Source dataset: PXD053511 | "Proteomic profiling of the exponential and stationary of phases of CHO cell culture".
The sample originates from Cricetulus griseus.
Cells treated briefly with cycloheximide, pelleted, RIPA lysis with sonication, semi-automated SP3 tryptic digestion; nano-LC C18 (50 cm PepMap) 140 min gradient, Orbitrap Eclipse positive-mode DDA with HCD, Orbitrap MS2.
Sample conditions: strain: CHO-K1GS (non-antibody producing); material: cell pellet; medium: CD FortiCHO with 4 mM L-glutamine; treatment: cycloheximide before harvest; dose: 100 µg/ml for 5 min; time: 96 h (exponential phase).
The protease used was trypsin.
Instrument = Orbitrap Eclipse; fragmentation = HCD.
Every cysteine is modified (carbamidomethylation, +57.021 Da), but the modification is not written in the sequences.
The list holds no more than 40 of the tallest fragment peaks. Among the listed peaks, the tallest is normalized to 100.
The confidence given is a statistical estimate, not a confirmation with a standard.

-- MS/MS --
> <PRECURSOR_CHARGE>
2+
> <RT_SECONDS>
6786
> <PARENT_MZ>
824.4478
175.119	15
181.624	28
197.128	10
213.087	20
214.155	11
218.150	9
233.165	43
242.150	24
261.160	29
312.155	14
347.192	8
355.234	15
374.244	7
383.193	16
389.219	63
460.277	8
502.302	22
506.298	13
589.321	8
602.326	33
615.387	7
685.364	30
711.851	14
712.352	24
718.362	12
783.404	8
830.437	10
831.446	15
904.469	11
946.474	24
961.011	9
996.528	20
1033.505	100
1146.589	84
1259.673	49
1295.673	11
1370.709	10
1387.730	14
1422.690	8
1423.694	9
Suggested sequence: FLQLLSDLEELEAK (99%)
Precursor mass error: +2.6 ppm; Cleavages seen: 11 of 13; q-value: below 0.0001; Neutral mass: 1646.881 Da; Order taken from the database: F1-L2, A13-K14
Ions assigned: 218.150 (y2+); 347.192 (y3+); 460.277 (y4+); 589.321 (y5+); 718.362 (y6+); 831.446 (y7+); 946.474 (y8+); 1033.505 (y9+); 1146.589 (y10+); 1259.673 (y11+); 1387.730 (y12+); 261.160 (b2+); 389.219 (b3+); 502.302 (b4+); 615.387 (b5+); 1370.709 (y12-NH3+); 685.364 (y12-H2O++); 233.165 (a2+); 214.155 (int. LQ-CO); 242.150 (int. LQ); 355.234 (int. LQL)